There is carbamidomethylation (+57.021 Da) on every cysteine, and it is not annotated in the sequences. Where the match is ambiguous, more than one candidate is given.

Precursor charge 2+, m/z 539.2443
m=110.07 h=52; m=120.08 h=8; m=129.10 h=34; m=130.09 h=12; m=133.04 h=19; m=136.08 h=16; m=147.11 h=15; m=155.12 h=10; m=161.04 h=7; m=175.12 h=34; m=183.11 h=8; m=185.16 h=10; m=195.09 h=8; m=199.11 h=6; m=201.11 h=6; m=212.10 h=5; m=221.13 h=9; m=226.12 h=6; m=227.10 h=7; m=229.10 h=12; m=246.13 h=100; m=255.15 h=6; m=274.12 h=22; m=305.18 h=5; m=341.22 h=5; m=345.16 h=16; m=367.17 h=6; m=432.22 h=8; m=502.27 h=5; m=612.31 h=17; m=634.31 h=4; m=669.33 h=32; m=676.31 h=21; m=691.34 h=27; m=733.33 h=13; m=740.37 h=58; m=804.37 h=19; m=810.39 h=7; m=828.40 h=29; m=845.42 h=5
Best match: CLAGPM(+15.99)AADR
Confidence: 99%
Modifications: oxidation on M6
Chemical formula: C42H72N14O15S2
Theoretical neutral mass: 1076.4743 Da
Intensity explained: 54%
Bonds covered: 5 of 9
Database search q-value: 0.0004
Stretches of unproven order: C1-L2, P5-M6, A7-D9
Annotation: 246.13 is a2; 740.37 is y8-CH4SO; 175.12 is y1; 669.33 is y7-CH4SO; 274.12 is b2; 676.31 is y6; 804.37 is y8; 133.04 is a1; 612.31 is y6-CH4SO; 345.16 is b3; 733.33 is y7; 432.22 is y4; 367.17 is y7²⁺; 226.12 is AGP internal

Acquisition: Species listed for the study: Spodoptera frugiperda and Trichoplusia ni. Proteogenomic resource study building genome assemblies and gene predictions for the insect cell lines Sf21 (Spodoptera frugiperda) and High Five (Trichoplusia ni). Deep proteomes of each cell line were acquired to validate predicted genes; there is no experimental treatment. Recorded for this sample: strain: Sf21; material: cells; extract: tryptic peptides, high pH reversed-phase prefractionated; method: MaxQuant Andromeda peak list, HCD FTMS. The digest was prepared with trypsin. Note that fragments of known charge are reported as if singly charged.